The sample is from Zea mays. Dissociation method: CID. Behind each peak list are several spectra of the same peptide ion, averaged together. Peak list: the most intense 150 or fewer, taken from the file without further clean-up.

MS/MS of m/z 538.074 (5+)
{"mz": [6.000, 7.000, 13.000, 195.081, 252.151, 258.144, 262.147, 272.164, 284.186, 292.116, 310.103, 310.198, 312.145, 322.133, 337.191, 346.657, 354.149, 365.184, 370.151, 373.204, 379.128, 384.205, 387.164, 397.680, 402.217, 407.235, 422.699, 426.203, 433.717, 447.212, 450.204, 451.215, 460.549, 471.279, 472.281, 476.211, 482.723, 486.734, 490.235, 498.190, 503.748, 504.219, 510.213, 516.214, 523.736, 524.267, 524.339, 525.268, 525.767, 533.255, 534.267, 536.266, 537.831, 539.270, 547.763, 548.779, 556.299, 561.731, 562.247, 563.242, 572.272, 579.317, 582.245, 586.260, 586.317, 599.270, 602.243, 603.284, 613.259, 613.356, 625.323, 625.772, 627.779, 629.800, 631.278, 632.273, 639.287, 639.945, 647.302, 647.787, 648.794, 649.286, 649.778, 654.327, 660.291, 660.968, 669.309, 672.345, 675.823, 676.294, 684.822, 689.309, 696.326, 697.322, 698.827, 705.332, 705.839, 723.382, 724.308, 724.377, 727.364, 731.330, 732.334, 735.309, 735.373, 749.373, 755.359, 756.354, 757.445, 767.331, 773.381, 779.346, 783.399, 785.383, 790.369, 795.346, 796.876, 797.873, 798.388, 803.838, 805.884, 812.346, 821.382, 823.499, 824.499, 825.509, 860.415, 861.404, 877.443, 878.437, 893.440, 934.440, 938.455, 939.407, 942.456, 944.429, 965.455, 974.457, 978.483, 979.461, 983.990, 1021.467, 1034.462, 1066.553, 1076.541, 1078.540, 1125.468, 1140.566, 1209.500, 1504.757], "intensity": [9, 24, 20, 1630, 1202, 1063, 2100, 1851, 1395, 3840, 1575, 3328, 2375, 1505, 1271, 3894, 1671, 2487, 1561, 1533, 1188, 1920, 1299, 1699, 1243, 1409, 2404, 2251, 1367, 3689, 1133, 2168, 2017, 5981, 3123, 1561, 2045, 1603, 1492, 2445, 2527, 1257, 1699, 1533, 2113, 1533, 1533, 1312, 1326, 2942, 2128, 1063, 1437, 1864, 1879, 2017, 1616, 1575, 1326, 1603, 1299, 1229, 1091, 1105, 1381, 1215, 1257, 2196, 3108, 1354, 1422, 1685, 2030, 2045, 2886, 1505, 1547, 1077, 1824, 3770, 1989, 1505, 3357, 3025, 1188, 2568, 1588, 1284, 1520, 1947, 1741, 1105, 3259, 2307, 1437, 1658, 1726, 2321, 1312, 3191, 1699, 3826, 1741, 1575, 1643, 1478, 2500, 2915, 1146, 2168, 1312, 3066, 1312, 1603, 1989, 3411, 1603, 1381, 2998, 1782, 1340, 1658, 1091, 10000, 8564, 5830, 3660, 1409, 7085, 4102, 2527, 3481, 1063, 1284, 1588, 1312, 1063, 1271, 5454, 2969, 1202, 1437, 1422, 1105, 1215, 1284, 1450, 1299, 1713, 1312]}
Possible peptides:
1. SLVAYHEVGHAIC(+57.02)GTLTPGHDPVQK (confidence 0.90)
Theoretical neutral mass: 2685.3333 Da; Order taken from the database: S1-Y5, H6-H10, A11-I12, G14-T15, P18-G19, P22-K25
Fragment ions: 258.14 y2-17, 365.18 b10(3+), 471.28 y4, 472.28 y4+i, 534.27 b5, 586.32 y5, 625.32 y12(2+), 696.33 y13-18(2+), 705.33 y13(2+), 705.84 y13(2+)+i, 723.38 y6, 798.39 b15(2+), 860.42 y8-17, 877.44 y8, 878.44 y8+i, 938.46 b9-18, 978.48 y9, 1504.76 y14-18